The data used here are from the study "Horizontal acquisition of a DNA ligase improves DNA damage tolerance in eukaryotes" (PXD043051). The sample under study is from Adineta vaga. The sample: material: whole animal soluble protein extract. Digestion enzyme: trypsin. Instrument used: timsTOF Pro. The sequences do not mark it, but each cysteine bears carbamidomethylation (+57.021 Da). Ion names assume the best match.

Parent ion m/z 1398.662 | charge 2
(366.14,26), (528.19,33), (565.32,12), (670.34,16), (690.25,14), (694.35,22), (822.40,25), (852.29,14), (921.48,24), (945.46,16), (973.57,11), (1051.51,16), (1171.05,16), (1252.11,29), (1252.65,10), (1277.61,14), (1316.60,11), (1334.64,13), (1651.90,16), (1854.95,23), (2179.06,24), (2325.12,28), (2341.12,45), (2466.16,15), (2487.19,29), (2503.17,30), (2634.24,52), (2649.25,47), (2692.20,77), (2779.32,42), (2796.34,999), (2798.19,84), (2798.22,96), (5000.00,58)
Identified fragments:
| m/z | ion |
|---|---|
| 565.32 | y4 |
| 694.35 | y5 |
| 822.40 | y6 |
| 1051.51 | y8 |
| 1277.61 | y22++ |
| 670.34 | b6 |
| 1316.60 | b12 |
| 2796.34 | precursor |
Putative peptide: LEQLDAFEGGQQTQSLTQQEYINR
Match probability: 90%
Also possible: n/a
Calculated monoisotopic mass: 2795.3362 Da
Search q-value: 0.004
Stretches of unproven order: L1-E2, Q3-A6, F7-Q12, T13-L16, T17-Q18, Y21-R24